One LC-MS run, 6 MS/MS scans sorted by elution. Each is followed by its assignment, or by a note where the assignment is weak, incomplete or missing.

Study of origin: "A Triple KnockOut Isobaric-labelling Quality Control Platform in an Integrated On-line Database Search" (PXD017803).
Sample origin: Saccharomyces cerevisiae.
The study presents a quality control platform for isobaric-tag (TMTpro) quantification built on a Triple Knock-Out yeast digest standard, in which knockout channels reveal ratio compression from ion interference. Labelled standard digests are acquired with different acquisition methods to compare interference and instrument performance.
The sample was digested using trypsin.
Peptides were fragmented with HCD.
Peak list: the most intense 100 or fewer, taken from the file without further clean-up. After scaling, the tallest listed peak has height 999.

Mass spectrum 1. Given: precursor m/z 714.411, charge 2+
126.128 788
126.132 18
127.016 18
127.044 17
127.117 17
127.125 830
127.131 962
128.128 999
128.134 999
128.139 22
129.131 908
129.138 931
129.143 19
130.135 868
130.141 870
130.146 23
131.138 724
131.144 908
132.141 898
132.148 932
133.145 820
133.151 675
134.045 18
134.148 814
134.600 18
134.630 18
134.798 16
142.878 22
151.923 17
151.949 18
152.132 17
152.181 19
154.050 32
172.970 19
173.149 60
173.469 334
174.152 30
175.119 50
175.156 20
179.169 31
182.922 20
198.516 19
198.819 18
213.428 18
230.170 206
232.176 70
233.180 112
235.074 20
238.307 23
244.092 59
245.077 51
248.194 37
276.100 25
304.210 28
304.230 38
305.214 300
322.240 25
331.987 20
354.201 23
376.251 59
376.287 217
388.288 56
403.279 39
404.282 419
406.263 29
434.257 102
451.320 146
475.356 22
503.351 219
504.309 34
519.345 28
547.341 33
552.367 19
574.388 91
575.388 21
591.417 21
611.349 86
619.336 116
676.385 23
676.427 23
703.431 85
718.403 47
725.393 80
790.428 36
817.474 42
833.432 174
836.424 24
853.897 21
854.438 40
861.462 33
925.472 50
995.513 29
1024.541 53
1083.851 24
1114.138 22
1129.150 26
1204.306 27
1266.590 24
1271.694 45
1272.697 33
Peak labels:
* 451.320 = y1 +K[iTRAQ8plex]
* 611.349 = y2 +C[Carbamidomethyl]
* 725.393 = y3 +N
* 854.438 = y4 +E
* 925.472 = y5 +A
* 1024.541 = y6 +V
* 404.282 = b1 +[iTRAQ8plex]-V
* 503.351 = b2 +V
* 574.388 = b3 +A
* 703.431 = b4 +E
* 817.474 = b5 +N
* 836.424 = y4-H2O
* 376.287 = a1
* 475.356 = a2
* 305.214 = cleaved tag
* 575.388 = b3 13C
Top candidate: [iTRAQ8plex]-VVAENC[Carbamidomethyl]K[iTRAQ8plex], probable, 90%
Theoretical neutral mass: 1426.8064 Da | Intensity explained: 10% | Species: Saccharomyces cerevisiae

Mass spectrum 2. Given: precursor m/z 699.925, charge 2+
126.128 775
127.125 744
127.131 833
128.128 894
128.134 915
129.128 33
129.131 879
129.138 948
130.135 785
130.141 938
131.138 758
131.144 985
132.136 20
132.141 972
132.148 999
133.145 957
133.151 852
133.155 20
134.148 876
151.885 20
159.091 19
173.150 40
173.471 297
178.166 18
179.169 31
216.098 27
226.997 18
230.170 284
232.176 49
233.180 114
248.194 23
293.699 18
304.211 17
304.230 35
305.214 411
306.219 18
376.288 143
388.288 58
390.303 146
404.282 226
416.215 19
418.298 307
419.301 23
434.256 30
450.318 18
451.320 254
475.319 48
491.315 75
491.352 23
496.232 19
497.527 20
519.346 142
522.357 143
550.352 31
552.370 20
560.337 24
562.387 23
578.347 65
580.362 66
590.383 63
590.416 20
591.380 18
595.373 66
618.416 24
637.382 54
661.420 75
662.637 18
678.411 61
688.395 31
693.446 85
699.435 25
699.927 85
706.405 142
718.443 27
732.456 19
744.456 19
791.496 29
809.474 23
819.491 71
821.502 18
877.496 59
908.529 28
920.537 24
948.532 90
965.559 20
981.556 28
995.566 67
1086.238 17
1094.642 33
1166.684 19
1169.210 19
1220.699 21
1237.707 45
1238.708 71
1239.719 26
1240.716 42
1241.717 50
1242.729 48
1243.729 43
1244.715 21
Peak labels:
* 451.320 = y1 +K[iTRAQ8plex]
* 580.362 = y2 +E
* 693.446 = y3 +L
* 821.502 = y4 +Q
* 908.529 = y5 +S
* 995.566 = y6 +S
* 404.282 = b1 +[iTRAQ8plex]-V
* 491.315 = b2 +S
* 578.347 = b3 +S
* 706.405 = b4 +Q
* 819.491 = b5 +L
* 948.532 = b6 +E
* 560.337 = b3-H2O
* 688.395 = b4-H2O
* 376.288 = a1
* 550.352 = a3
* 678.411 = a4
* 791.496 = a5
* 920.537 = a6
* 699.927 = precursor²⁺
* 305.214 = cleaved tag
* 306.219 = cleaved tag 13C
Top candidate: [iTRAQ8plex]-VSSQLEK[iTRAQ8plex], probable, 90%
Theoretical neutral mass: 1397.8340 Da | Intensity explained: 11% | Species: Saccharomyces cerevisiae

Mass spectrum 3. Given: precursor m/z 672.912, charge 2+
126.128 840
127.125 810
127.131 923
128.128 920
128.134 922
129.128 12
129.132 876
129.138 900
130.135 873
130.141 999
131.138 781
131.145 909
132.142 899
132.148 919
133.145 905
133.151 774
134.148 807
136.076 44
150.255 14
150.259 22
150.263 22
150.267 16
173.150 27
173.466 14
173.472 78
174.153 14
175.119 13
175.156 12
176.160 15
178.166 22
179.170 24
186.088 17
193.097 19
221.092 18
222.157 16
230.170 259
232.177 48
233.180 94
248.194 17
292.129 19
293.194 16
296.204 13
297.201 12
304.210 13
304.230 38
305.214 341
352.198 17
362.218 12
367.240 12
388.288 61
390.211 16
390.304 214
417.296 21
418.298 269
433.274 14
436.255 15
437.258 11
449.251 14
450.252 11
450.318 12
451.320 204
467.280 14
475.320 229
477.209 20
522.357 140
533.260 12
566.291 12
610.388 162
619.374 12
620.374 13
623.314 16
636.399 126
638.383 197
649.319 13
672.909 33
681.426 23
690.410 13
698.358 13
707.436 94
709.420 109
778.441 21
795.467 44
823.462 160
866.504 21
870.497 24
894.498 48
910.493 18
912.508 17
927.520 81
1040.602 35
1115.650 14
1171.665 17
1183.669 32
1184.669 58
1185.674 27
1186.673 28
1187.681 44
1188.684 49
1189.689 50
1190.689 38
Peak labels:
* 451.320 = y1 +K[iTRAQ8plex]
* 522.357 = y2 +A
* 636.399 = y3 +N
* 707.436 = y4 +A
* 870.497 = y5 +Y
* 927.520 = y6 +G
* 418.298 = b1 +[iTRAQ8plex]-L
* 475.320 = b2 +G
* 638.383 = b3 +Y
* 709.420 = b4 +A
* 823.462 = b5 +N
* 894.498 = b6 +A
* 619.374 = y3-NH3
* 690.410 = y4-NH3
* 910.493 = y6-NH3
* 620.374 = b3-H2O
* 390.304 = a1
* 610.388 = a3
* 681.426 = a4
* 795.467 = a5
* 866.504 = a6
* 672.909 = precursor²⁺
* 136.076 = imm. Y
* 305.214 = cleaved tag
Top candidate: [iTRAQ8plex]-LGYANAK[iTRAQ8plex], confident, 99%
Theoretical neutral mass: 1343.8023 Da | Intensity explained: 14% | Species: Saccharomyces cerevisiae

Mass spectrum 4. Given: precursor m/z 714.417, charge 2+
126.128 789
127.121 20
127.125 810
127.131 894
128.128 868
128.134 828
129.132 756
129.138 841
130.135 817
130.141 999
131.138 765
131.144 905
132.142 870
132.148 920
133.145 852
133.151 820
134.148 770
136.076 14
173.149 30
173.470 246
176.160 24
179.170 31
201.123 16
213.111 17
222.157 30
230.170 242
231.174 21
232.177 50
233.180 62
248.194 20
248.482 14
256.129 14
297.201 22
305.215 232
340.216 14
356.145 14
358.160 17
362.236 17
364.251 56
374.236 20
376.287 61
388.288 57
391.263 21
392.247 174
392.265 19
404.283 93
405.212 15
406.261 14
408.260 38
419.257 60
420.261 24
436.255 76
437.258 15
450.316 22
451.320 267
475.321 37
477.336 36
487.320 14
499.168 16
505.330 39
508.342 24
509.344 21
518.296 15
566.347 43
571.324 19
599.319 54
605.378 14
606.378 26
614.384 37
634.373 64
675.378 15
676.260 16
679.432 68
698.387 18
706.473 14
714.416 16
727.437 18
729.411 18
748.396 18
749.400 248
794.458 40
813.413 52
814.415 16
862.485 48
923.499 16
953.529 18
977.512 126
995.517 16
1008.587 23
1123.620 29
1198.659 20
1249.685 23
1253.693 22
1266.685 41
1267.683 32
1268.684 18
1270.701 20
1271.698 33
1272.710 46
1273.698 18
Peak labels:
* 451.320 = y1 +K[iTRAQ8plex]
* 566.347 = y2 +D
* 679.432 = y3 +L
* 794.458 = y4 +D
* 923.499 = y5 +E
* 392.247 = b1 +[iTRAQ8plex]-S
* 505.330 = b2 +L
* 634.373 = b3 +E
* 749.400 = b4 +D
* 862.485 = b5 +L
* 977.512 = b6 +D
* 487.320 = b2-H2O
* 364.251 = a1
* 477.336 = a2
* 606.378 = a3
* 714.416 = precursor²⁺
* 305.215 = cleaved tag
Top candidate: [iTRAQ8plex]-SLEDLDK[iTRAQ8plex], likely, 75%; alternatively [iTRAQ8plex]-SIEDIDK[iTRAQ8plex], unlikely, 15%
I/L variants: identical fragment masses.

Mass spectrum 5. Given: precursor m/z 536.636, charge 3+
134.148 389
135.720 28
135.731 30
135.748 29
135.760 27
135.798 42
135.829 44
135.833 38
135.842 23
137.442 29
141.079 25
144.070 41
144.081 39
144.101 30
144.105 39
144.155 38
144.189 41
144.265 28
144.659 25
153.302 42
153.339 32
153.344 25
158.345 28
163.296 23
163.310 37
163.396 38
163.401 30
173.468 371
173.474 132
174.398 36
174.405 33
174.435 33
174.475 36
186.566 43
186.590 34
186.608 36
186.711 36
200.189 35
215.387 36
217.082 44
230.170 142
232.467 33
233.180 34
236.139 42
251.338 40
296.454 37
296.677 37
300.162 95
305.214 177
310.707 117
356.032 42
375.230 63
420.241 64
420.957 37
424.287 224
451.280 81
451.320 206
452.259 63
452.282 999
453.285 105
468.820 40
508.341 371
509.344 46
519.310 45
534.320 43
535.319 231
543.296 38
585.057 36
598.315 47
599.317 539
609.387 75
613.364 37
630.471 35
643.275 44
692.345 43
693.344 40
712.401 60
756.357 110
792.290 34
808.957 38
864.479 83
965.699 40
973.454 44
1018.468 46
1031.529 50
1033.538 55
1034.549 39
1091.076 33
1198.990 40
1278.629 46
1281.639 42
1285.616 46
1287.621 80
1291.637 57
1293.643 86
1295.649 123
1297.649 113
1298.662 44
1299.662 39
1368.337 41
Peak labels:
* 451.320 = y1 +K[iTRAQ8plex]
* 508.341 = y2 +G
* 609.387 = y3 +T
* 452.282 = b1 +[iTRAQ8plex]-F
* 599.317 = b2 +M[Oxidation]
* 712.401 = b3 +I
* 535.319 = b2-CH4SO
* 864.479 = b5-CH4SO
* 424.287 = a1
* 305.214 = cleaved tag
* 453.285 = b1 13C
* 509.344 = y2 13C
Top candidate: [iTRAQ8plex]-FM[Oxidation]ITDATGK[iTRAQ8plex], confident, 99%
Theoretical neutral mass: 1606.8850 Da | Intensity explained: 40% | Species: Saccharomyces cerevisiae

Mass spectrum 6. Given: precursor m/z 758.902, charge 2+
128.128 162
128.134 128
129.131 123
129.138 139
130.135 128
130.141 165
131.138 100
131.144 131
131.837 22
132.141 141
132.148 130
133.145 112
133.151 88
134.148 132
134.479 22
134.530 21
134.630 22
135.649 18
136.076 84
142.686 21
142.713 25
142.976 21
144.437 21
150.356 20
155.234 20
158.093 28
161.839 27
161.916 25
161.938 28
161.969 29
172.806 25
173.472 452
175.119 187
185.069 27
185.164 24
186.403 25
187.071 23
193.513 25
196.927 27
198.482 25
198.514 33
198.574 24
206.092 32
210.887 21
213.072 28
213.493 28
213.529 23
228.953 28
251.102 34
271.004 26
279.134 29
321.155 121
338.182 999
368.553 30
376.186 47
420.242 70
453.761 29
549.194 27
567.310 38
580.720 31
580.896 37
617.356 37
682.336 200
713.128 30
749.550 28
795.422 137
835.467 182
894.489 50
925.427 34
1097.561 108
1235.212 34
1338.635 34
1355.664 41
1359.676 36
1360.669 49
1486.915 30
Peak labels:
* 175.119 = y1 +R
* 338.182 = y2 +Y
* 835.467 = y7
* 1097.561 = y9 +FD
* 420.242 = b1 +[iTRAQ8plex]-D
* 567.310 = b2 +F
* 682.336 = b3 +D
* 795.422 = b4 +L
* 894.489 = b5 +V
* 158.093 = y1-NH3
* 321.155 = y2-NH3
* 187.071 = int(AD)
* 376.186 = int(FDL)
* 136.076 = imm. Y
Top candidate: [iTRAQ8plex]-DFDLVVADYR, confident, 99%
Theoretical neutral mass: 1515.7876 Da | Intensity explained: 40% | Species: Saccharomyces cerevisiae